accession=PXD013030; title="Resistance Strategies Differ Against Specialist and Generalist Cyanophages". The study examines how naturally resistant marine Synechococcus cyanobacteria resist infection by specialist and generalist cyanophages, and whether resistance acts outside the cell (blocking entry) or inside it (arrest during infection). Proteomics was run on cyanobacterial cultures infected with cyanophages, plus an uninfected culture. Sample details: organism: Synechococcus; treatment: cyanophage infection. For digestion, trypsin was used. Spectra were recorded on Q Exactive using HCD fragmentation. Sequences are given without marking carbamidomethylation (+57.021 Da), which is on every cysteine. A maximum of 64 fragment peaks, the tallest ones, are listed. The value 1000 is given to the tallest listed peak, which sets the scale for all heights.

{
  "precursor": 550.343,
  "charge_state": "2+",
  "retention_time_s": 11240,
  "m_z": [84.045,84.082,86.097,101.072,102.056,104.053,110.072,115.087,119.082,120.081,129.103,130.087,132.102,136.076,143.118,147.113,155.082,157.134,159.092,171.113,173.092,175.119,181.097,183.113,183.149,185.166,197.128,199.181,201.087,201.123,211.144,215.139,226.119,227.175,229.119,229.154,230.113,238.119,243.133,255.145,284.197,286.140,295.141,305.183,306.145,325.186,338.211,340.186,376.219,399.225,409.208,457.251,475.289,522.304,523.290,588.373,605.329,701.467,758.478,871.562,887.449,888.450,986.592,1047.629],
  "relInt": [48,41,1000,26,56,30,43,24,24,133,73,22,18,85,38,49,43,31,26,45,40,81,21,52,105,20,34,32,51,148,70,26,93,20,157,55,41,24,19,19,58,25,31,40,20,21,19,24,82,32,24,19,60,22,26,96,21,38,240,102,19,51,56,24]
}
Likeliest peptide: LDIGLLVAGTK - very high
Molecular formula: C50H90N12O15
Calculated mass: 1098.6649 Da
Matched intensity: 60%
Cleavages seen: 9 of 10
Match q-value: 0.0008
Neutral mass: 1098.671 Da
Cleavage: one end was not made by the enzyme
Residues whose order the peaks leave open: G9-T10
Matched peaks: 86.097: immonium L/I; 758.478: y8+; 229.119: b2+; 201.123: a2+; 871.562: y9+; 588.373: y6+; 376.219: y4+; 129.103: y1-H2O+; 475.289: y5+; 284.197: int IGL; 986.592: y10+; 147.113: y1+; 171.113: int IG; 84.082: immonium K-NH3; 230.113: int AGT; 305.183: y3+; 143.118: int IG-CO; 399.225: b4+; 199.181: int LL-CO; 286.140: int DIG; 130.087: y1-NH3+; 227.175: int LL